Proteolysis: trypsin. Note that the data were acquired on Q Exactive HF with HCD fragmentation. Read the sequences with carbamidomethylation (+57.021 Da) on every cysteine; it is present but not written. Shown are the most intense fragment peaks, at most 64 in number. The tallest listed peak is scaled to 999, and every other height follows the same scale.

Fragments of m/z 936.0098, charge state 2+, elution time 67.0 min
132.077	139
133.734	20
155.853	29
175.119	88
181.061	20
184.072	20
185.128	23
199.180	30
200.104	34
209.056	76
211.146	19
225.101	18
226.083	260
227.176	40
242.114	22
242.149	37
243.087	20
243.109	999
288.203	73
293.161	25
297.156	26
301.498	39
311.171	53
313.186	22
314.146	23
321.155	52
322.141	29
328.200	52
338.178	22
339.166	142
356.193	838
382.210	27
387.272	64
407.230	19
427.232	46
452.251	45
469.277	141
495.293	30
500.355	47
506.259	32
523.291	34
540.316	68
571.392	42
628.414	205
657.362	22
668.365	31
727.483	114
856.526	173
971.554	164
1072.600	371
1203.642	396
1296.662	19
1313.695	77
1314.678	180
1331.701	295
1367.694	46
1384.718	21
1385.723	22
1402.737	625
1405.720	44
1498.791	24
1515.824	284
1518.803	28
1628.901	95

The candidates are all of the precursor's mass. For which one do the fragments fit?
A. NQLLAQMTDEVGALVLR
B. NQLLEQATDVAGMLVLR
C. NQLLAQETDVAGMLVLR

The peptide is NQLLAQMTDEVGALVLR (A). A count of matched b and y ions gives 19 for A, 10 for B and 14 for C.

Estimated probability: 0.99
Peak assignments: [(243.109, "b2+"), (356.193, "b3+"), (1402.737, "y13+"), (1203.642, "y11+"), (1072.600, "y10+"), (1331.701, "y12+"), (1515.824, "y14+"), (226.083, "b2-NH3+"), (628.414, "y6+"), (1314.678, "y12-NH3+"), (856.526, "y8+"), (971.554, "y9+"), (339.166, "b3-NH3+"), (469.277, "b4+"), (727.483, "y7+"), (1628.901, "y15+"), (175.119, "y1+"), (1313.695, "y12-H2O+"), (288.203, "y2+"), (540.316, "b5+"), (387.272, "y3+"), (328.200, "a3+"), (500.355, "y4+"), (452.251, "b4-NH3+"), (571.392, "y5+"), (227.176, "internal LL"), (242.149, "internal QL"), (523.291, "b5-NH3+"), (200.104, "internal AQ"), (199.180, "internal LL-CO"), (1498.791, "y14-NH3+"), (185.128, "internal LA"), (313.186, "internal LAQ"), (338.178, "b3-H2O+"), (1385.723, "y13-H2O+ iso1"), (1384.718, "y13-H2O+"), (225.101, "b2-H2O+")]